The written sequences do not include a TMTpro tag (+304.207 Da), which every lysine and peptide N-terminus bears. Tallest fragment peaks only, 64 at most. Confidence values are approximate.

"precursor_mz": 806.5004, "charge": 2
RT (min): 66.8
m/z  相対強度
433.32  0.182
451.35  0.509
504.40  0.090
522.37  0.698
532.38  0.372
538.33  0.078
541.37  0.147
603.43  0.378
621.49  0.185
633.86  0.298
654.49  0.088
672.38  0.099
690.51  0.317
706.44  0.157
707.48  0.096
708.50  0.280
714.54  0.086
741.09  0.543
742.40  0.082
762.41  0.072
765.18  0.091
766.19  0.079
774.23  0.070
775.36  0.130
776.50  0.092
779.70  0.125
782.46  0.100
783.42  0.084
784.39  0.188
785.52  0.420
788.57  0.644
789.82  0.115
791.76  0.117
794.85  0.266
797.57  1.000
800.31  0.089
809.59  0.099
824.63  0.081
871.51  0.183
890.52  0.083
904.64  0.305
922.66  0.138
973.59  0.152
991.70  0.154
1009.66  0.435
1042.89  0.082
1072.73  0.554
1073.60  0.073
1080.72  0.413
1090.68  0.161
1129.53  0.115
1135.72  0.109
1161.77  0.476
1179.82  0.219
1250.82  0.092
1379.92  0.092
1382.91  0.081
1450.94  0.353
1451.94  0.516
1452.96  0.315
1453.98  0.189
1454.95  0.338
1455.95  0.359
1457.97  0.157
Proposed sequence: GAVASLTSVAK
Assignment confidence: 99%
Not ruled out: nothing close
Chemical formula: C59[13C]14H128N14[15N]4O21
Theoretical neutral mass: 1610.9853 Da
Explained intensity: 49%
Bond coverage: 10 of 10
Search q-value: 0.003
Marked peaks:
- 797.57: precursor-H2O++
- 522.37: y2+
- 451.35: y1+
- 1161.77: b10+
- 1009.66: y7+
- 785.52: b6-H2O+
- 1080.72: y8+
- 603.43: b4+
- 532.38: b3+
- 690.51: b5+
- 904.64: b7+
- 708.50: y4+
- 1179.82: y9+
- 621.49: y3+
- 433.32: b2+
- 1090.68: b9+
- 991.70: b8+ or y7-H2O+
- 973.59: b8-H2O+
- 922.66: y6+
- 809.59: y5+
- 672.38: b5-H2O+
- 1250.82: y10+
- 504.40: a3+ or y2-H2O+

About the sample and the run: Protease used: trypsin. How were the spectra acquired? On Orbitrap Fusion Lumos, using CID. Low-resolution MS/MS; allow 0.5 m/z on fragment masses.